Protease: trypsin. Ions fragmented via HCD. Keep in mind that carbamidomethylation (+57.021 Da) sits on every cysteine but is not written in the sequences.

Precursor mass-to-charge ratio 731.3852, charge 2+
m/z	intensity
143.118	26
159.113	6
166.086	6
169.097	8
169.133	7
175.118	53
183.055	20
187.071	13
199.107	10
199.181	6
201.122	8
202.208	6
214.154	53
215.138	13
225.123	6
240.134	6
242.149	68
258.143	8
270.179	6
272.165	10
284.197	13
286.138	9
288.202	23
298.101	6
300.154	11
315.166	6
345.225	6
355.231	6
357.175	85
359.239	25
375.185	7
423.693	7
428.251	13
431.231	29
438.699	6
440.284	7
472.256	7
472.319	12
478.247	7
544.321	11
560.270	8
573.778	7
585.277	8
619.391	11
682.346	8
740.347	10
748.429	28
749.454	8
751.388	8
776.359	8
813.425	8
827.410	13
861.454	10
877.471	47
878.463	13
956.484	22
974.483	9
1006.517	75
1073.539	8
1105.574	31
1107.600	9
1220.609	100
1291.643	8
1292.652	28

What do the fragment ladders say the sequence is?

Charge 2+ and m/z 731.3852 put the neutral mass of the precursor at 1460.756 Da.

y series, reading in from the C-terminus, initial value water plus a proton (19.018):
y1 175.118: +156.100 = R
y2 288.202: +113.084 = L/I
y3 359.239: +71.037 = A
y4 472.319: +113.080 = L/I
y5 619.391: +147.072 = F
y6 748.429: +129.038 = E
y7 877.471: +129.042 = E
y8 1006.517: +129.046 = E
y9 1105.574: +99.057 = V
y10 1220.609: +115.035 = D
y11 1291.643: +71.034 = A
The whole peptide (MH+) lies 170.12 above the last y ion, matching a gap, perhaps A + V, or G + L/I

b-ion ladder, read starting at the N-terminus, from a single proton (1.007):
b2 242.149: +241.142 = a gap, perhaps L/I + Q
b3 357.175: +115.026 = D
b5 585.277: +228.102 = a gap, perhaps D + L/I, or E + V, or M + P, or N + N

From these steps alone: {170.12}ADVEEEFLALR. I and L are not distinguished.

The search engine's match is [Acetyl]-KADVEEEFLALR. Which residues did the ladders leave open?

170.12: [Acetyl]-K, 170.106 by calculation
Peptide mass: 1460.751 Da (calculated).

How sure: 99%
Peaks accounted for: 175.118 (y1); 288.202 (y2); 359.239 (y3); 472.319 (y4); 619.391 (y5); 748.429 (y6); 877.471 (y7); 1006.517 (y8); 1105.574 (y9); 1220.609 (y10); 1291.643 (y11); 242.149 (b2); 357.175 (b3); 585.277 (b5); 225.123 (b2-NH3); 143.118 (a1); 214.154 (a2); 187.071 (internal AD); 286.138 (internal ADV)